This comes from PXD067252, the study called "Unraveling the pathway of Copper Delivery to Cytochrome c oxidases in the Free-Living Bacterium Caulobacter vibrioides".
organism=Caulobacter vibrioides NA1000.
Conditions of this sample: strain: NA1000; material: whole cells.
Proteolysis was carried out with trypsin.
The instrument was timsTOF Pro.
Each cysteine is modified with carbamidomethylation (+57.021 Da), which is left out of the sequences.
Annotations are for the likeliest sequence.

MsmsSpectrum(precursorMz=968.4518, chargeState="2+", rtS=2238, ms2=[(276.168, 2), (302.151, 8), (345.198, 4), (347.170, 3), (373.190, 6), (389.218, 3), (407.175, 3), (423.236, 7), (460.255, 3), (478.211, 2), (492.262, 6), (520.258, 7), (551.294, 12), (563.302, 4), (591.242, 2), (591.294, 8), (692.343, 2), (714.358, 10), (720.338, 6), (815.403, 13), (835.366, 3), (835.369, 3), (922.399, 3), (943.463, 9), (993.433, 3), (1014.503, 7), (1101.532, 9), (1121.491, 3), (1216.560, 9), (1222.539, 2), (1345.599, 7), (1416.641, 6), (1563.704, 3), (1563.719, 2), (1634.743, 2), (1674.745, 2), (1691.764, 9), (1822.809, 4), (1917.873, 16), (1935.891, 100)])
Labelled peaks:
* 276.168 = y2
* 302.151 = b3
* 345.198 = a4
* 347.170 = internal GAFA
* 373.190 = b4
* 407.175 = internal MGAF
* 423.236 = y3
* 492.262 = a5
* 520.258 = b5
* 551.294 = y4
* 563.302 = a6
* 591.294 = b6
* 692.343 = a7
* 714.358 = y5
* 720.338 = b7
* 815.403 = y6
* 835.366 = b8
* 922.399 = b9
* 943.463 = y7
* 993.433 = b10
* 1014.503 = y8
* 1101.532 = y9
* 1121.491 = b11
* 1216.560 = y10
* 1222.539 = b12
* 1345.599 = y11
* 1416.641 = y12
* 1563.704 = y13
* 1634.743 = y14
* 1674.745 = y15-NH3
* 1691.764 = y15
* 1822.809 = y16
* 1935.891 = precursor
Ranked matches:
1. LMGAFAEDSAQTYQFTR: 0.99
Chemical formula: C85H126N22O28S | Precursor mass error: +3.0 ppm | Explained intensity: 90% | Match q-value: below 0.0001 | Source protein: Acetyl-CoA acetyltransferase (CCNA_00938, A0A0H3C4Z7) | Protein positions: 160-176 | Stretches of unproven order: T16-R17